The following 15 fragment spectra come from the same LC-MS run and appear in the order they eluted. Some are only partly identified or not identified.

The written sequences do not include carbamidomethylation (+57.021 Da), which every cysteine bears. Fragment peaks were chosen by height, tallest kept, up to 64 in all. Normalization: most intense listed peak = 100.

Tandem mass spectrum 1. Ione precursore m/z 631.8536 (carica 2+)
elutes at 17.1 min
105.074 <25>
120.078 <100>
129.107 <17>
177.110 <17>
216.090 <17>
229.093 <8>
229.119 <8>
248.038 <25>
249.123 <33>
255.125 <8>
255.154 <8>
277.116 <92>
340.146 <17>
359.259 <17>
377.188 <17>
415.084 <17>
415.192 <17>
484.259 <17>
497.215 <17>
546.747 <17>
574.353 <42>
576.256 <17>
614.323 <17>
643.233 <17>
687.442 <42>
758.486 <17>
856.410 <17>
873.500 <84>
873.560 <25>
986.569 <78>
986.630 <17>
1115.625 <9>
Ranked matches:
1) FELDAITNVLK (50%)
2) FELDALTNVLK (50%)
Assignments, taking the likeliest candidate: 120.08 (F immonium), 229.12 (internal-LD), 249.12 (a2), 277.12 (b2), 359.26 (y3), 574.35 (y5), 576.26 (b5), 687.44 (y6), 758.49 (y7), 873.50 (y8), 986.57 (y9), 1115.63 (y10)

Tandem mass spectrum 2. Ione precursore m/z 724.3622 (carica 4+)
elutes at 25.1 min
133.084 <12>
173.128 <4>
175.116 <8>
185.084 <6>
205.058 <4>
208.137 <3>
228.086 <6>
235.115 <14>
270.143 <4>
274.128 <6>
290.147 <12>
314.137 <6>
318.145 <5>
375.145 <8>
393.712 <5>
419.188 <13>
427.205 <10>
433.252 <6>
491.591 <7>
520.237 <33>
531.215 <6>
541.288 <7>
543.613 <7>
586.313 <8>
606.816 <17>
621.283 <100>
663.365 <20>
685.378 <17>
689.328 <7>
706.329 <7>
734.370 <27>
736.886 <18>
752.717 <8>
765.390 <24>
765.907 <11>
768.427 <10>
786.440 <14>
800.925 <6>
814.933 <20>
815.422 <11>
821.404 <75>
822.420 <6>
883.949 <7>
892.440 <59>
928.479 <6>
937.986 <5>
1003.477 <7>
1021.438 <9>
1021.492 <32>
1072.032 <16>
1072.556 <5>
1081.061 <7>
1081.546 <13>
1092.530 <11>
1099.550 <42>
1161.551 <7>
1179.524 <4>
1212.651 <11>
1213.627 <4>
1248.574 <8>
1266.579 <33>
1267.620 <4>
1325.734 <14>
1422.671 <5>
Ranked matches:
1) HPTHLVTPSEILM(+15.99)GVSSAEASITTEDR (99%)
Modified residues: oxidation on M13
Molecular formula: C122H200N34O45S
Calculated monoisotopic mass: 2893.4128 Da
Explained intensity: 79%
Backbone bonds with an ion: 20 of 26
Assignments: 175.12 (y1), 235.12 (b2), 290.15 (y2), 314.14 (internal-PSE), 393.71 (b7^2), 419.19 (y3), 491.59 (b13^3), 520.24 (y4), 543.61 (b15^3), 586.31 (b5), 606.82 (b11^2), 621.28 (y5), 663.37 (b12^2), 685.38 (b6), 734.37 (y6), 736.89 (b13^2), 765.39 (b14^2), 768.43 (b7-18), 786.44 (b7), 814.93 (b15^2), 821.40 (y7), 892.44 (y8), 928.48 (b18-18^2), 1003.48 (y9-18), 1021.49 (y9), 1072.03 (b21-18^2), 1081.55 (b10-18), 1092.53 (y10), 1099.55 (b10), 1161.55 (y11-18), 1212.65 (b11), 1248.57 (y12-18), 1266.58 (y12), 1325.73 (b12), 1422.67 (y14)

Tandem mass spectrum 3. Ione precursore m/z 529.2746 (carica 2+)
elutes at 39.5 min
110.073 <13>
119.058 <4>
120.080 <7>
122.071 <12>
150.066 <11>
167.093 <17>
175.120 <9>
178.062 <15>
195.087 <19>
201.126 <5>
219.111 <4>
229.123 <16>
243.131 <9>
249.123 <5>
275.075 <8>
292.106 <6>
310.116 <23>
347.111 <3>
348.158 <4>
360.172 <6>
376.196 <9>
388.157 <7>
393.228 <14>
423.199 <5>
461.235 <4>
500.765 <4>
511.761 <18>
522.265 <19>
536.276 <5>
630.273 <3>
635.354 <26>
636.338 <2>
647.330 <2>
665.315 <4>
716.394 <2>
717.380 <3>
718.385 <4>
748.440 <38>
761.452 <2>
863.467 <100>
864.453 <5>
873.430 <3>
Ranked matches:
1) GHDLLEFAR (99%)
Modified residues: none
Molecular formula: C47H72N14O14
Calculated monoisotopic mass: 1056.5352 Da
Explained intensity: 68%
Backbone bonds with an ion: 7 of 8
Assignments: 110.07 (H immonium), 120.08 (F immonium), 167.09 (a2), 175.12 (y1), 195.09 (b2), 292.11 (b3-18), 310.12 (b3), 348.16 (internal-EFA), 376.20 (y3-17), 393.23 (y3), 423.20 (b4), 500.77 (y8^2), 522.27 (y4), 536.28 (b5), 635.35 (y5), 665.32 (b6), 748.44 (y6), 863.47 (y7)

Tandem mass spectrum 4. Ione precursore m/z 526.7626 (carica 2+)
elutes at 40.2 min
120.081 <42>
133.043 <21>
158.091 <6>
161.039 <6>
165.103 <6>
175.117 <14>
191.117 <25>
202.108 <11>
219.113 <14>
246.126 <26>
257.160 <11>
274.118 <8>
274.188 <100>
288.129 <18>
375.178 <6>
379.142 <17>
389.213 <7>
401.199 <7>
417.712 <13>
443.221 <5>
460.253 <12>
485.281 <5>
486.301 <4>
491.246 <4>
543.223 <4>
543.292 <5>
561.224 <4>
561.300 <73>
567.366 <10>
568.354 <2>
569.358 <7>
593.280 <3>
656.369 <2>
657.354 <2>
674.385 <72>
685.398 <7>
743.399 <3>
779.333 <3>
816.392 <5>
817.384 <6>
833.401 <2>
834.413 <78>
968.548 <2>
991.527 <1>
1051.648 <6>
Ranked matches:
1) AFCITADVR (99%)
Modified residues: only the fixed ones
Molecular formula: C45H73N13O14S
Calculated monoisotopic mass: 1051.5121 Da
Explained intensity: 79%
Backbone bonds with an ion: 8 of 8
Assignments: 120.08 (F immonium), 133.04 (C(cam) immonium), 158.09 (y1-17), 175.12 (y1), 191.12 (a2), 219.11 (b2), 257.16 (y2-17), 274.19 (y2), 379.14 (b3), 389.21 (y3), 417.71 (y7^2), 443.22 (y4-17), 460.25 (y4), 491.25 (y8^2), 543.29 (y5-18), 561.30 (y5), 593.28 (b5), 656.37 (y6-18), 657.35 (y6-17), 674.39 (y6), 779.33 (b7), 816.39 (y7-18), 817.38 (y7-17), 834.41 (y7)

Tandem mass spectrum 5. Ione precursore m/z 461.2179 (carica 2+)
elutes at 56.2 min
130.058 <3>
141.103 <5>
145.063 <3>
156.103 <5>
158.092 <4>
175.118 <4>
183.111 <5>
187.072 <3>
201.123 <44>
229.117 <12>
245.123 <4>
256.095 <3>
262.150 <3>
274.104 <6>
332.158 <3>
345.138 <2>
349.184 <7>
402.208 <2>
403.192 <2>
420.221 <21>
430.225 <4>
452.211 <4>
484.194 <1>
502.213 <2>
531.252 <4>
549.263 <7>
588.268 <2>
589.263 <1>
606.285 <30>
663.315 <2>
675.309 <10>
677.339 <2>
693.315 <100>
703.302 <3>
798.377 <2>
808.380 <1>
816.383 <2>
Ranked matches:
1) DLSGEASSR (99%)
Modified residues: none
Molecular formula: C35H60N12O17
Calculated monoisotopic mass: 920.4199 Da
Explained intensity: 88%
Backbone bonds with an ion: 7 of 8
Assignments: 158.09 (y1-17), 175.12 (y1), 187.07 (internal-GE), 201.12 (a2), 229.12 (b2), 245.12 (y2-17), 256.10 (internal-SGE-18), 262.15 (y2), 274.10 (internal-SGE), 332.16 (y3-17), 345.14 (internal-SGEA), 349.18 (y3), 402.21 (y4-18), 403.19 (y4-17), 420.22 (y4), 452.21 (p-18^2), 484.19 (b5-18), 502.21 (b5), 531.25 (y5-18), 549.26 (y5), 588.27 (y6-18), 589.26 (y6-17), 606.29 (y6), 675.31 (y7-18), 693.32 (y7)

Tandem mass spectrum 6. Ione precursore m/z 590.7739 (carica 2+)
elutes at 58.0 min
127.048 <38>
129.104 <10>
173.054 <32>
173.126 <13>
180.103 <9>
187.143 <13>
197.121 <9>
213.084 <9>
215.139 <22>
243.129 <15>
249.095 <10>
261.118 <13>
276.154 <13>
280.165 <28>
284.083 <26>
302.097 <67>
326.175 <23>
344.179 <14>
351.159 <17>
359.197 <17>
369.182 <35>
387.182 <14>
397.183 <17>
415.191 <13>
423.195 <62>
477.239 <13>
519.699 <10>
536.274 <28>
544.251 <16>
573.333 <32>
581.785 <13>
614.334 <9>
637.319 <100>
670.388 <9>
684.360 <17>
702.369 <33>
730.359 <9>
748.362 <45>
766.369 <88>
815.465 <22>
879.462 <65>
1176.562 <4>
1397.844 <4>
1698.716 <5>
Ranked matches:
1) GDEIETLM(+15.99)EK (99%)
Modified residues: oxidation on M8
Molecular formula: C48H81N11O21S
Calculated monoisotopic mass: 1179.5329 Da
Explained intensity: 57%
Backbone bonds with an ion: 7 of 9
Assignments: 173.05 (b2), 187.14 (internal-TL-28), 215.14 (internal-TL), 276.15 (y2), 284.08 (b3-18), 302.10 (b3), 344.18 (internal-IET), 423.20 (y3), 536.27 (y4), 637.32 (y5), 702.37 (y6-64), 748.36 (y6-18), 766.37 (y6), 879.46 (y7)

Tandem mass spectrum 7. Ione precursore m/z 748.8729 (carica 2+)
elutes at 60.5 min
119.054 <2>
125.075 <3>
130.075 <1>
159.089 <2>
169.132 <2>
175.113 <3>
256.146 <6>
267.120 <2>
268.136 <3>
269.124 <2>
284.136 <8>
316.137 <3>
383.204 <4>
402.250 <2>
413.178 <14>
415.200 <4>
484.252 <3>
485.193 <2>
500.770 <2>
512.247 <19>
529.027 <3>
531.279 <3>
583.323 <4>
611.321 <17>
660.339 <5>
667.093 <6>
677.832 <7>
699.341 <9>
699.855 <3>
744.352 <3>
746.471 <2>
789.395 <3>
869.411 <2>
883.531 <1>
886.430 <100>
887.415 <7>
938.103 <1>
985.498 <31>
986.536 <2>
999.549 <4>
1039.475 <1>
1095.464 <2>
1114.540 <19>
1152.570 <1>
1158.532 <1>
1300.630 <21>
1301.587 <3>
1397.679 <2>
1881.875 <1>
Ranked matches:
1) VPWEVPEEEVQR (99%)
Modified residues: none
Molecular formula: C67H101N17O22
Calculated monoisotopic mass: 1495.7307 Da
Explained intensity: 71%
Backbone bonds with an ion: 8 of 11
Assignments: 159.09 (W immonium), 169.13 (a2), 383.20 (b3), 402.25 (y3), 415.20 (internal-WEV), 484.25 (y8-18^2), 485.19 (internal-PEEE), 512.25 (b4), 531.28 (y4), 583.32 (a5), 611.32 (b5), 660.34 (y5), 699.34 (y11^2), 869.41 (y7-17), 886.43 (y7), 985.50 (y8), 1114.54 (y9), 1300.63 (y10), 1397.68 (y11)

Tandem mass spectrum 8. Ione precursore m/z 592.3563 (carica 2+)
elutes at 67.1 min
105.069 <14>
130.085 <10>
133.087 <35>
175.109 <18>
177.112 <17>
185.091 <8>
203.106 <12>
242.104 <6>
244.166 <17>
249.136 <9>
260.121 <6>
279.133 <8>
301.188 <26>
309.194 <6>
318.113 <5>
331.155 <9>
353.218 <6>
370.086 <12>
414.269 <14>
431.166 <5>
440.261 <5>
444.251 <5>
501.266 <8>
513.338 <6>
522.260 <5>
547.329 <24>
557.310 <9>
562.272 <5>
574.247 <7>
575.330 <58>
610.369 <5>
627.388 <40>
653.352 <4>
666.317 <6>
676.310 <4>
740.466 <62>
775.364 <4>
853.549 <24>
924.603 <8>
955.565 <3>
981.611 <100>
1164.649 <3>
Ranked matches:
1) TTGALINVLGPK (99%)
Modified residues: none
Molecular formula: C53H94N14O16
Calculated monoisotopic mass: 1182.6972 Da
Explained intensity: 58%
Backbone bonds with an ion: 9 of 11
Assignments: 130.09 (y1-17), 175.11 (a2), 185.09 (b2-18), 203.11 (b2), 244.17 (y2), 260.12 (b3), 301.19 (y3), 331.16 (b4), 414.27 (y4), 444.25 (b5), 513.34 (y5), 627.39 (y6), 653.35 (b7-18), 740.47 (y7), 853.55 (y8), 924.60 (y9), 981.61 (y10)

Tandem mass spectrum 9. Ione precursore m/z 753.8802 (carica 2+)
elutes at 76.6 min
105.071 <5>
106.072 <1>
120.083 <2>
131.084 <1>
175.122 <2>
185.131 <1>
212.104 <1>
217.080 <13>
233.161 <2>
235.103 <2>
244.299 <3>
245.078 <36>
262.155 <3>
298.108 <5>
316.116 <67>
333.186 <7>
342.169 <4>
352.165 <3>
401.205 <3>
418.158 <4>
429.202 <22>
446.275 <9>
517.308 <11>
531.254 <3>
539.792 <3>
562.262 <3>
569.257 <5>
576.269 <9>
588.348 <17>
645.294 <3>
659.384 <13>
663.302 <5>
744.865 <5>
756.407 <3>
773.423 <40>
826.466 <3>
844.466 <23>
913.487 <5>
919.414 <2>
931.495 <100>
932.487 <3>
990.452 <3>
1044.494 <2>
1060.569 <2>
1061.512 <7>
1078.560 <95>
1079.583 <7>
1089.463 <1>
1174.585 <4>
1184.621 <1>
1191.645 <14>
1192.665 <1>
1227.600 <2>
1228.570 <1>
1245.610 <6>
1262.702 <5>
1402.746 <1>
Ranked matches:
1) DEALFSANAAALASR (99%)
Modified residues: none
Molecular formula: C64H103N19O23
Calculated monoisotopic mass: 1505.7474 Da
Explained intensity: 90%
Backbone bonds with an ion: 13 of 14
Assignments: 120.08 (F immonium), 175.12 (y1), 185.13 (internal-AL), 217.08 (a2), 245.08 (b2), 262.16 (y2), 298.11 (b3-18), 316.12 (b3), 333.19 (y3), 401.21 (a4), 429.20 (b4), 446.28 (y4), 517.31 (y5), 539.79 (y11^2), 576.27 (b5), 588.35 (y6), 645.29 (b6-18), 659.38 (y7), 663.30 (b6), 744.87 (p-18^2), 756.41 (y8-17), 773.42 (y8), 826.47 (y9-18), 844.47 (y9), 913.49 (y10-18), 919.41 (b9), 931.50 (y10), 990.45 (b10), 1060.57 (y11-18), 1078.56 (y11), 1174.59 (b12), 1191.65 (y12), 1227.60 (b13-18), 1228.57 (b13-17), 1245.61 (b13), 1262.70 (y13)

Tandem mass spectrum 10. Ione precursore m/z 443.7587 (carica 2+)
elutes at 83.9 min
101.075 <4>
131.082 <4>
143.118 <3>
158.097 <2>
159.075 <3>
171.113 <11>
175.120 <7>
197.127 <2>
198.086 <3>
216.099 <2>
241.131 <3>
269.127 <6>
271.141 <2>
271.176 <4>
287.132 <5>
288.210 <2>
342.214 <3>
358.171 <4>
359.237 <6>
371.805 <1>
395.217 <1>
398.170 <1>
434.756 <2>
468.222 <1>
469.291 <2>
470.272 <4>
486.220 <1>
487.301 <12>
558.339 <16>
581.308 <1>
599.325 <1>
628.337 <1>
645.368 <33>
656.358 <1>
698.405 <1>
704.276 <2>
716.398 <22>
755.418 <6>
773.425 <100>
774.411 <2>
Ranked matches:
1) IGASAQALR (99%)
Modified residues: none
Molecular formula: C37H67N13O12
Calculated monoisotopic mass: 885.5032 Da
Explained intensity: 88%
Backbone bonds with an ion: 8 of 8
Assignments: 131.08 (internal-AS-28), 143.12 (a2), 159.08 (internal-AS), 171.11 (b2), 175.12 (y1), 198.09 (internal-GAS-18), 216.10 (internal-GAS), 271.14 (internal-AQA), 271.18 (y2-17), 342.21 (y3-17), 358.17 (internal-ASAQ), 359.24 (y3), 434.76 (p-18^2), 469.29 (y4-18), 470.27 (y4-17), 487.30 (y4), 558.34 (y5), 581.31 (b7-18), 599.33 (b7), 628.34 (y6-17), 645.37 (y6), 698.41 (y7-18), 716.40 (y7), 755.42 (y8-18), 773.43 (y8)

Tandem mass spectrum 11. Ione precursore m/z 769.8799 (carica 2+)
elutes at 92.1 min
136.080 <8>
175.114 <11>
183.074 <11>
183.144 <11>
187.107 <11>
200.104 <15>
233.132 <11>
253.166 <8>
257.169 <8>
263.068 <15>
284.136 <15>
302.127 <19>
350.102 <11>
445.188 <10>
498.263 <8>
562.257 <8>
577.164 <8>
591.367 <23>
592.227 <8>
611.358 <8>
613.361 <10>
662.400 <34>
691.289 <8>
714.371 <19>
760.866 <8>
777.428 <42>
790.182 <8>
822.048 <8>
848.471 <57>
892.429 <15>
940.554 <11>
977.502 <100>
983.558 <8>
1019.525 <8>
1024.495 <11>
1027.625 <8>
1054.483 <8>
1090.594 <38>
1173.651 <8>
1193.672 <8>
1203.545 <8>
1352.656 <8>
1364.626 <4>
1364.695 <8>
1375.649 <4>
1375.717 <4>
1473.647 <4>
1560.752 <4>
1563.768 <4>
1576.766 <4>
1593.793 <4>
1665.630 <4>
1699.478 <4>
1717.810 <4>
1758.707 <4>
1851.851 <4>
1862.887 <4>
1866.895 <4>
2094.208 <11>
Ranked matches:
1) VSDM(+15.99)LEADAGFLVR (99%)
Modified residues: oxidation on M4
Molecular formula: C66H107N17O23S
Calculated monoisotopic mass: 1537.7446 Da
Explained intensity: 50%
Backbone bonds with an ion: 8 of 13
Assignments: 187.11 (b2), 263.07 (internal-DM(+15.99)), 350.10 (internal-SDM(+15.99)), 562.26 (b5), 591.37 (y5), 662.40 (y6), 691.29 (b6), 760.87 (p-18^2), 777.43 (y7), 848.47 (y8), 977.50 (y9), 1090.59 (y10), 1352.66 (y12), 1364.63 (b13)

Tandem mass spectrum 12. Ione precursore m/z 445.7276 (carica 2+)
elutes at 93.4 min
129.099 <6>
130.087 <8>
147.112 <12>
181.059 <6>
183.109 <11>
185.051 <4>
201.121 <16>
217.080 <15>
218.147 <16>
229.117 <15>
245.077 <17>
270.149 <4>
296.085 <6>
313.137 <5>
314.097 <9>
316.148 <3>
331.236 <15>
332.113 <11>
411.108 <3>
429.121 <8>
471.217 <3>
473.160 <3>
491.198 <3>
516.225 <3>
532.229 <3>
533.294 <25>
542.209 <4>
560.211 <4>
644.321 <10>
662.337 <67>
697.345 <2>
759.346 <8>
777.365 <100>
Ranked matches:
1) LDESDLAK (99%)
Modified residues: none
Molecular formula: C37H63N9O16
Calculated monoisotopic mass: 889.4393 Da
Explained intensity: 79%
Backbone bonds with an ion: 6 of 7
Assignments: 130.09 (y1-17), 147.11 (y1), 201.12 (a2), 217.08 (internal-ES), 218.15 (y2), 229.12 (b2), 245.08 (internal-DE), 316.15 (internal-SDL), 331.24 (y3), 533.29 (y5), 542.21 (b5-18), 560.21 (b5), 644.32 (y6-18), 662.34 (y6), 759.35 (y7-18), 777.37 (y7)

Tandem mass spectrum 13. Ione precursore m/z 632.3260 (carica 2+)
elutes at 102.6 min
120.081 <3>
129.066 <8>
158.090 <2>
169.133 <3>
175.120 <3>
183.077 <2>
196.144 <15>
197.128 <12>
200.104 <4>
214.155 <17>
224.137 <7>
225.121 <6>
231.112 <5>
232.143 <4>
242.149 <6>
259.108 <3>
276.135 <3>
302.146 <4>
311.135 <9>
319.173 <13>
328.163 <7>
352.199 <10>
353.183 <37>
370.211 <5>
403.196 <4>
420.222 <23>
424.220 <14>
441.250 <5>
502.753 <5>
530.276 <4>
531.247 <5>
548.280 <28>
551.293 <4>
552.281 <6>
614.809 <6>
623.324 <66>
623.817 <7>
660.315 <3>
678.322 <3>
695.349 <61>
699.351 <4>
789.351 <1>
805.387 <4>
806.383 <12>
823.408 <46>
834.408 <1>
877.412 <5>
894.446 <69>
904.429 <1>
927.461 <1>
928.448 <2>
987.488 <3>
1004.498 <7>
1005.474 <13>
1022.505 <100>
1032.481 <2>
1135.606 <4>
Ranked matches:
1) QIQAQFQTSGR (99%)
Modified residues: none
Molecular formula: C53H86N18O18
Calculated monoisotopic mass: 1262.6367 Da
Explained intensity: 87%
Backbone bonds with an ion: 9 of 10
Assignments: 120.08 (F immonium), 158.09 (y1-17), 175.12 (y1), 200.10 (internal-QA), 214.16 (a2), 224.14 (b2-18), 225.12 (b2-17), 232.14 (y2), 242.15 (b2), 276.14 (internal-QF), 302.15 (y3-17), 319.17 (y3), 328.16 (internal-QAQ), 352.20 (b3-18), 353.18 (b3-17), 370.21 (b3), 403.20 (y4-17), 420.22 (y4), 424.22 (b4-17), 441.25 (b4), 502.75 (y9-18^2), 548.28 (y5), 551.29 (b5-18), 552.28 (b5-17), 623.32 (p-18^2), 623.82 (p-17^2), 678.32 (y6-17), 695.35 (y6), 699.35 (b6-17), 806.38 (y7-17), 823.41 (y7), 877.41 (y8-17), 894.45 (y8), 928.45 (b8-17), 1004.50 (y9-18), 1005.47 (y9-17), 1022.51 (y9)

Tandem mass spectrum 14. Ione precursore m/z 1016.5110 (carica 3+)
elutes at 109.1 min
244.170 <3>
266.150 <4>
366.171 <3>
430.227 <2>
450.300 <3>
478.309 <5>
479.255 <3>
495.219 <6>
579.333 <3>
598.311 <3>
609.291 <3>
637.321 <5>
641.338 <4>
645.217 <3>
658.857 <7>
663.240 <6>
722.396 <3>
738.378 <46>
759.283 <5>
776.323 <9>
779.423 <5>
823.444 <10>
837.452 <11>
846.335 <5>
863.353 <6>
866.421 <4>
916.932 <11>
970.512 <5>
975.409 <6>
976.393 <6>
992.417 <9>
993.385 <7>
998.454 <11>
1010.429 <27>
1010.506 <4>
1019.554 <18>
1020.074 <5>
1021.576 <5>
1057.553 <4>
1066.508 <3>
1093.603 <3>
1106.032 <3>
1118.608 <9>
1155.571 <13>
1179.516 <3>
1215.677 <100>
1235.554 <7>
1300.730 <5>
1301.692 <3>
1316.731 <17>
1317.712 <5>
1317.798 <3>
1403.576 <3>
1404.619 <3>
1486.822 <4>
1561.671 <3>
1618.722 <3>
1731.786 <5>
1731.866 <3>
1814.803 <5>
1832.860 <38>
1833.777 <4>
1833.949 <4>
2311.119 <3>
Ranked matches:
1) SENANM(+15.99)LSFPAGPASAGITPPAIVPPNGEPK (99%)
Modified residues: oxidation on M6
Molecular formula: C134H211N35O44S
Calculated monoisotopic mass: 3046.5070 Da
Explained intensity: 70%
Backbone bonds with an ion: 16 of 30
Assignments: 244.17 (y2), 266.15 (internal-PPA), 430.23 (y4), 495.22 (internal-PPNGE), 658.86 (y13^2), 663.24 (b6), 738.38 (y7), 759.28 (b7-17), 776.32 (b7), 779.42 (y16^2), 837.45 (y8), 846.34 (b8-17), 863.35 (b8), 992.42 (b9-18), 993.39 (b9-17), 1010.43 (b9), 1010.51 (p-18^3), 1019.55 (y22^2), 1021.58 (y10), 1118.61 (y11), 1215.68 (y12), 1235.55 (b12), 1316.73 (y13), 1486.82 (y15), 1561.67 (b16), 1618.72 (b17), 1731.79 (b18), 1814.80 (b19-18), 1832.86 (b19)

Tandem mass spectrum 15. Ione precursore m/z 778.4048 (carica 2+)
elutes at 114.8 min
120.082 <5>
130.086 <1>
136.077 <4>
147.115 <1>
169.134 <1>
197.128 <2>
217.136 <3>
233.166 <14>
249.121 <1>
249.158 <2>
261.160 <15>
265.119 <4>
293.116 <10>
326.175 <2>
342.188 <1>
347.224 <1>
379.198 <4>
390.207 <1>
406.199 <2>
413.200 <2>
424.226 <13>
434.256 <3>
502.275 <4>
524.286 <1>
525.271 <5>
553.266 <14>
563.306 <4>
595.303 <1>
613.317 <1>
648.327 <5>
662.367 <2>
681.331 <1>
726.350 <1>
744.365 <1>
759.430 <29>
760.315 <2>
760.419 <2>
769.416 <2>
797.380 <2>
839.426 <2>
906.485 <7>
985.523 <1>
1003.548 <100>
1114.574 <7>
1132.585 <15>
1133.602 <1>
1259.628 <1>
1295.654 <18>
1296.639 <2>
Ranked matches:
1) FLYEPFPVESSLK (99%)
Modified residues: none
Molecular formula: C76H110N14O21
Calculated monoisotopic mass: 1554.7970 Da
Explained intensity: 91%
Backbone bonds with an ion: 11 of 12
Assignments: 120.08 (F immonium), 130.09 (y1-17), 136.08 (Y immonium), 147.12 (y1), 169.13 (internal-PV-28), 197.13 (internal-PV), 233.17 (a2), 261.16 (b2), 265.12 (internal-YE-28), 293.12 (internal-YE), 347.22 (y3), 406.20 (internal-LYE), 413.20 (internal-PVES), 424.23 (b3), 434.26 (y4), 502.28 (y9^2), 525.27 (a4), 553.27 (b4), 563.31 (y5), 613.32 (internal-PVESSL), 648.33 (y11^2), 662.37 (y6), 759.43 (y7), 769.42 (p-18^2), 797.38 (b6), 906.49 (y8), 985.52 (y9-18), 1003.55 (y9), 1114.57 (y10-18), 1132.59 (y10), 1295.65 (y11), 1296.64 (b11)

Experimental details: The origin of the sample is Arabidopsis thaliana. Subclass I SnRK2-GFP or GFP-only expressing Arabidopsis seedlings were treated with mannitol and immunoprecipitated with anti-GFP beads to find interacting proteins. Identified by LC-MS/MS, with GFP-only plants as the control for nonspecific binders. The sample: material: seedlings, GFP immunoprecipitate; extract: anti-GFP co-immunoprecipitation. The proteins underwent trypsin digestion. Mass spectrometer: TripleTOF 5600.